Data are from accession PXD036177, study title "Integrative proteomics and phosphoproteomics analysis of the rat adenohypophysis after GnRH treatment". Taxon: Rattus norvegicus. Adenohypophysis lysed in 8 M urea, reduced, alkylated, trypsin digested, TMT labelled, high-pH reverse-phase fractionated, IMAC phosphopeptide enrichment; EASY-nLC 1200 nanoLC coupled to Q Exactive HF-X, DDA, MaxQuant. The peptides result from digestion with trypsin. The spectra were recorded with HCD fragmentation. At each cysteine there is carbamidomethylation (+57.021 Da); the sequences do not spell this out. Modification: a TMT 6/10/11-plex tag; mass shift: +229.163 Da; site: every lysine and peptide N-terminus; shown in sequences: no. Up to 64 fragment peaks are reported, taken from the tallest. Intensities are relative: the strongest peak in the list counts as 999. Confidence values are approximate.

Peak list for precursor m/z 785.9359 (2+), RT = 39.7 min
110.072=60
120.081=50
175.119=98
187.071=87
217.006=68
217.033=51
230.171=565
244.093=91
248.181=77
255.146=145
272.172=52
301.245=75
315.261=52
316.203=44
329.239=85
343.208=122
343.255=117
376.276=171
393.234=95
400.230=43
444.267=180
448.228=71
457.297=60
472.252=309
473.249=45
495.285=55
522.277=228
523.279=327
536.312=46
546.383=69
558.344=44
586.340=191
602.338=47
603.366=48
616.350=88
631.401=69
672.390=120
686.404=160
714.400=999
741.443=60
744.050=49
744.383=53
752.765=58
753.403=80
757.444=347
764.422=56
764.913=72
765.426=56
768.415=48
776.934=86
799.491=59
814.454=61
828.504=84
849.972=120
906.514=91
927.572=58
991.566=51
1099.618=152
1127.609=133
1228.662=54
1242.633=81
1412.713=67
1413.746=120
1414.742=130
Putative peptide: VDGTLLVGDEAPR
Certainty: near certain, 99%
Modified residues: only the fixed ones
Elemental formula: C65[13C]4H116N17[15N]O23
Monoisotopic mass: 1569.8565 Da
Error: +0.5 ppm
Backbone bonds with an ion: 9 of 12
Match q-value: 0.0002
Precursor neutral mass: 1569.857 Da
Residues the ladder does not order: G3-T4, G8-D9
Fragment annotation: 175.119: y1, 230.171: intact tag, 255.146: y2-NH3, 272.172: y2, 301.245: a1, 329.239: b1, 343.208: y3, 444.267: b2, 472.252: y4, 602.338: b4, 776.934: precursor-H2O^2, 828.504: b6, 927.572: b7, 1099.618: b9, 1127.609: y11, 1228.662: b10, 1242.633: y12